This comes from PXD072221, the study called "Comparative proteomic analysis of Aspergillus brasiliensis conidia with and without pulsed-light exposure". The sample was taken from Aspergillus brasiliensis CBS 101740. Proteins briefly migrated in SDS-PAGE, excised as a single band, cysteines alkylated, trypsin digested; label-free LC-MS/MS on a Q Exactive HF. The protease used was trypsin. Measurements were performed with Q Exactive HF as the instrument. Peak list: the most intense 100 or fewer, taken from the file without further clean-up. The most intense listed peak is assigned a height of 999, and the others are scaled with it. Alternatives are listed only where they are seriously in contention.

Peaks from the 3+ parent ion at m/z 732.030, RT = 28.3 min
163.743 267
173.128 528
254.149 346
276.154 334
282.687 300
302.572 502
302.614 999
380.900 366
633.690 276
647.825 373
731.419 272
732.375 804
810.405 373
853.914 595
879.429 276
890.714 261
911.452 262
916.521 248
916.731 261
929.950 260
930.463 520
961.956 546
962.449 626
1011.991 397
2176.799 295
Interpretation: ATVTDSPLDKKVEM[+15.9949]C[+57.0215]NLEK
Probability correct: 90%
PTMs: oxidation on M14 and carbamidomethylation on C15 | Share of listed intensity explained: 31% | Bonds covered: 5 of 18 | Species: Aspergillus brasiliensis
Peak labels: 254.149 -> b3-18; 276.154 -> y2; 647.825 -> y10^2; 810.405 -> y13^2; 853.914 -> y14^2; 961.956 -> y16^2; 962.449 -> y16^2 M+1